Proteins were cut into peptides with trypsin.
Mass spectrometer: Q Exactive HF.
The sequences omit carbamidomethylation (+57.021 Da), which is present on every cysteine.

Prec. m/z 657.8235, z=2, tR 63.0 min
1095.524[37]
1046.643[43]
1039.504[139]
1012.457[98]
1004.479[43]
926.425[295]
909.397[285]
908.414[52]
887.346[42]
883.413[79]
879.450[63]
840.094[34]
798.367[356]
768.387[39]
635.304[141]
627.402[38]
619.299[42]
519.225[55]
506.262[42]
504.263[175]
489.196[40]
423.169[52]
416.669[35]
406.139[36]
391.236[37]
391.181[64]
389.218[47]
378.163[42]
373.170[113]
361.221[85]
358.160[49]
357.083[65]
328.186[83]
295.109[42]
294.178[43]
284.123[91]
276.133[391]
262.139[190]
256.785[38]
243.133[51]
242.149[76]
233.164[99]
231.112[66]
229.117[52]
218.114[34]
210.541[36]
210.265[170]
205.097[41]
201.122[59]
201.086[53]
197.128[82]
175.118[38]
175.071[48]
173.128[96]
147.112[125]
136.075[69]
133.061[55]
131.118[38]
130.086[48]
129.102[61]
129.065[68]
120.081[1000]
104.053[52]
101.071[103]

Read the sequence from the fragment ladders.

With a charge of 2+, the precursor at m/z 657.8235 amounts to 1313.632 Da as a neutral molecule.

y series from the C-terminal end, starting value H2O + H+ (19.018):
y1 147.112: +128.094 = K
y2 262.139: +115.027 = D
y3 391.181: +129.042 = E
y4 504.263: +113.082 = L/I
y5 635.304: +131.041 = M
y6 798.367: +163.063 = Y
y7 926.425: +128.058 = Q
y8 1039.504: +113.079 = L/I
Taking the last y ion from MH+ leaves 275.14 = a gap that may be F + Q, or K + M(+15.99) (this step gives no order)

Starting from a proton (1.007), the b series reads from the N-terminus:
b ion 129.065: +128.058 = a gap that may be Q, or A + G (this step gives no order)
b ion 276.133: +147.068 = F
b ion 389.218: +113.085 = L/I

Result: [128.058 Da]FLQYMLEDK, incomplete where a mass is shown. L = Leu or Ile.

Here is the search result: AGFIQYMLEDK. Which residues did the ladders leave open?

- AG: calculated 128.059, observed 128.058
Whole peptide: calculated 1313.633 Da, measured 1313.632.

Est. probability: 0.99
Explained peaks: 147.112: y1, 262.139: y2, 391.181: y3, 504.263: y4, 635.304: y5, 798.367: y6, 926.425: y7, 1039.504: y8, 129.065: b2, 276.133: b3, 389.218: b4, 129.102: y1-H2O, 130.086: y1-NH3, 373.170: y3-H2O, 908.414: y7-H2O, 909.397: y7-NH3, 101.071: a2, 361.221: a4, 205.097: internal GF, 242.149: internal IQ, 243.133: internal LE, 295.109: internal YM, 358.160: internal LED, 423.169: internal QYM, 489.196: internal MLED, 104.053: Imm-M, 120.081: Imm-F, 136.075: Imm-Y